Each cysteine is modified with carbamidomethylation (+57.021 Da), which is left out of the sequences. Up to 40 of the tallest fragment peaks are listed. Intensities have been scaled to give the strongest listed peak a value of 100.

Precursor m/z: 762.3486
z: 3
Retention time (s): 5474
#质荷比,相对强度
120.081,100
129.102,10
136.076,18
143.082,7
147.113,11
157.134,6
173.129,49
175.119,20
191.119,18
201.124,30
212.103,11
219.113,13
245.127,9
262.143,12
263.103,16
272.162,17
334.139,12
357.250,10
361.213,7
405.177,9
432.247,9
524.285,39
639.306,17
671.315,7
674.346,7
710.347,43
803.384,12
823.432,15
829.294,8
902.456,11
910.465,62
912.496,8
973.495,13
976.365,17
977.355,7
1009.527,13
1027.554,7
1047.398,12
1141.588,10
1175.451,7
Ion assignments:
| m/z | ion |
|---|---|
| 175.119 | y1 +R |
| 361.213 | y3 +VS |
| 524.285 | y4 +Y |
| 639.306 | y5 +D |
| 710.347 | y6 +A |
| 823.432 | y7 +L |
| 910.465 | y8 +S |
| 1009.527 | y9 +V |
| 219.113 | b2 +FA |
| 976.365 | b9 |
| 1047.398 | b10 +A |
| 1175.451 | b11 +Q |
| 245.127 | y2-NH3 |
| 191.119 | a2 |
| 173.129 | internal-TV-CO |
| 201.124 | internal-TV |
| 272.162 | internal-SLA |
| 120.081 | imm F |
| 136.076 | imm Y |
Best match: FASTHN(deam)DSDAQTVSLADYVSR
Confidence: 90%
Theoretical neutral mass: 2284.0244 Da | Mass error: -0.2 ppm | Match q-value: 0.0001 | Protein match: Chaperone protein HtpG (htpG, B4F1Q3) | Location: 402-422 | Species: Proteus mirabilis | Neutral mass: 2284.024 Da | Stretches of unproven order: F1-A2, S3-D9, V19-S20

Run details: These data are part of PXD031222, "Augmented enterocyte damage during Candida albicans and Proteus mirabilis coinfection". Species in the dataset: Candida albicans and Proteus mirabilis HI4320. Conditions of this sample: strain: HI4320; medium: KBM cell culture medium; treatment: none (unconditioned medium); time: 5 h. The protease used was trypsin. The experiment used Q Exactive HF as its mass spectrometer.